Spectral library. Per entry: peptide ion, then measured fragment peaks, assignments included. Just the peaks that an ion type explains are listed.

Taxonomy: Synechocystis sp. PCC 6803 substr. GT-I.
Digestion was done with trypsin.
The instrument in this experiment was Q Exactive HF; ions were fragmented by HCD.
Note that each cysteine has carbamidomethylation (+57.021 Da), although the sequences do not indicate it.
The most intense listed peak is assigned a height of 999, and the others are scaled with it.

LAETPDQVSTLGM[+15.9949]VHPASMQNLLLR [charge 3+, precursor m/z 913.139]
201.087;81 int. AE
213.087;288 int. PD
231.098;151 int. ET
302.134;143 int. AET
314.171;343 b3
341.145;352 int. PDQ
397.209;94 b4-18
415.219;265 b4
440.214;158 int. PDQV
571.819;84 y10^2
791.913;203 y14^2
808.749;136 y22^3
848.456;112 y15^2
898.979;178 y16^2
907.139;96 precursor-18^3
910.497;183 y17-64^2
942.495;772 y17^2
960.032;112 y18-64^2
974.554;140 y8
992.029;298 y18^2
1047.540;79 y19-17^2
1048.048;113 y19-17^2 13C
1056.060;176 y19^2
1113.578;130 y20^2
1130.099;445 y21-64^2
1142.635;916 y10
1153.590;144 y21-17^2
1162.100;999 y21^2
1212.621;130 b12
1279.694;268 y11
1582.811;111 y14
Probability: 0.99

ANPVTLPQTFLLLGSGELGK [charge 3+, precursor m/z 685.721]
169.061;93 b2-17
169.134;92 int. PV-28
186.087;218 b2
197.129;69 int. PV
204.135;146 y2
226.119;87 int. PQ
280.166;93 int. PVT-18
283.140;75 b3
298.176;96 int. PVT
317.218;148 y3
327.166;68 int. PQT
382.208;76 b4
503.281;96 y5
572.304;180 y6-18
578.329;130 b6-18
587.320;92 int. PQTFL
590.315;152 y6
647.336;999 y7
700.404;84 int. PQTFLL
760.421;494 y8
873.505;321 y9
986.589;135 y10
1133.659;67 y11
Probability: 0.99

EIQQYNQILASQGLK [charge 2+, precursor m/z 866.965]
136.076;121 imm Y
147.113;158 y1
215.139;462 a2
225.123;275 b2-18
242.150;110 int. IQ
243.134;110 b2
257.125;391 int. QQ
317.218;284 y3
353.182;624 b3-18
370.209;181 int. IQQ
371.192;226 b3
406.172;113 int. QYN
445.277;160 y4
481.241;286 b4-18
499.251;177 b4
532.309;652 y5
603.346;783 y6
644.306;147 b5-18
662.317;102 b5
716.430;999 y7
736.897;371 y13-18^2
758.347;133 b6-18
829.514;524 y8
886.405;108 b7-18
940.548;122 y9-17
957.573;325 y9
1054.591;112 y10-17
1071.616;913 y10
1234.680;846 y11
1345.714;219 y12-17
1362.739;468 y12
1473.774;101 y13-17
Probability: 0.99

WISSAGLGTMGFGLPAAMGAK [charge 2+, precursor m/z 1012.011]
147.113;66 y1
159.092;229 imm W
218.150;53 y2
240.134;47 int. PAA
272.176;598 a2
275.171;173 y3
300.171;236 b2
303.130;50 int. SSAG
387.203;76 b3
406.212;166 y4
456.225;46 b4-18
477.249;130 y5
499.232;54 int. PAAMGA
527.260;46 b5-18
574.297;56 a6
584.283;56 b6-18
602.293;78 b6
645.339;999 y7
715.377;65 b7
758.424;74 y8
815.445;322 y9
962.513;139 y10
1019.534;445 y11
1150.575;253 y12
1251.622;165 y13
1290.634;56 y14-18
1308.645;576 y14
1421.730;96 y15
1478.751;303 y16
1549.787;83 y17
1636.822;87 y18
1723.852;176 y19
Probability: 0.99